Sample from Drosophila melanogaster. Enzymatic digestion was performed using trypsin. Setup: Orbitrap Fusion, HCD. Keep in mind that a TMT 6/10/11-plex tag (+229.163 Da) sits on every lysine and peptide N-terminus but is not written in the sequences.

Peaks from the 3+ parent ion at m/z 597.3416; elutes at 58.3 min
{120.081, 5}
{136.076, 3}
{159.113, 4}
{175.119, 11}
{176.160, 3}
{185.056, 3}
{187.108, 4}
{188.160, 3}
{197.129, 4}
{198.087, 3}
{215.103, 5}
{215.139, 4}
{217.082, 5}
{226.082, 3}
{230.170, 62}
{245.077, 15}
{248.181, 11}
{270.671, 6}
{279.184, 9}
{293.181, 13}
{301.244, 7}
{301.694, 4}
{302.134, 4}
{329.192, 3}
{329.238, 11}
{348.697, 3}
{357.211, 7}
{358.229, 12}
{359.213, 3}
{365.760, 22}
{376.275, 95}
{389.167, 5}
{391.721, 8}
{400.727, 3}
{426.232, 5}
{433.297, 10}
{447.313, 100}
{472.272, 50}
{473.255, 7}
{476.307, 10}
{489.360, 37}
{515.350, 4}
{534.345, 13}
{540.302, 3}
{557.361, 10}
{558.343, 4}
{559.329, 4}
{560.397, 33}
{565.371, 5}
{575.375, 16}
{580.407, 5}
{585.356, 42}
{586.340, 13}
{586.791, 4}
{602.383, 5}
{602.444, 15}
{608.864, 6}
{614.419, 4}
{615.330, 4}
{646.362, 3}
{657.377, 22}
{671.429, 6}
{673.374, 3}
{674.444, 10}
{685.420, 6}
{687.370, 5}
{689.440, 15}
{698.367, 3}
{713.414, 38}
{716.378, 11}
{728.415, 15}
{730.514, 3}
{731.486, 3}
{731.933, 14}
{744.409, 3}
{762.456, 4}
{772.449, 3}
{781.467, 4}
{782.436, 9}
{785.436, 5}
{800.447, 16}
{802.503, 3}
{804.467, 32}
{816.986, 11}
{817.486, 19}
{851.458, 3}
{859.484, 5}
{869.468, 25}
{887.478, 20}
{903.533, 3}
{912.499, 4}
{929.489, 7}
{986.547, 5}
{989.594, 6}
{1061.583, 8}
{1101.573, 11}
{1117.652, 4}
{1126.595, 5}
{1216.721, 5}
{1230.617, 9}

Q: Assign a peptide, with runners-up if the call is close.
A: QNLQSSVDELAK (0.99)

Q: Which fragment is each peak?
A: 159.113: int SV-CO; 187.108: int SV; 215.103: int VD; 217.082: int DE-CO; 230.170: tag ion; 245.077: int DE; 302.134: int SVD; 358.229: b1; 376.275: y1; 389.167: int SSVD; 447.313: y2; 472.272: b2; 557.361: a3; 560.397: y3; 585.356: b3; 671.429: y4-H2O; 685.420: a4; 689.440: y4; 713.414: b4; 772.449: a5; 782.436: b5-H2O; 800.447: b5; 804.467: y5; 859.484: a6; 869.468: b6-H2O; 887.478: b6; 903.533: y6; 986.547: b7; 1101.573: b8; 1230.617: b9

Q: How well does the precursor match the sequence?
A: Error in ppm: +2.4 (calculated m/z 597.3402).

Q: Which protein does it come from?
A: Muscle-specific protein 300 kDa (Msp300, M9MRD1), residues 3654 to 3665.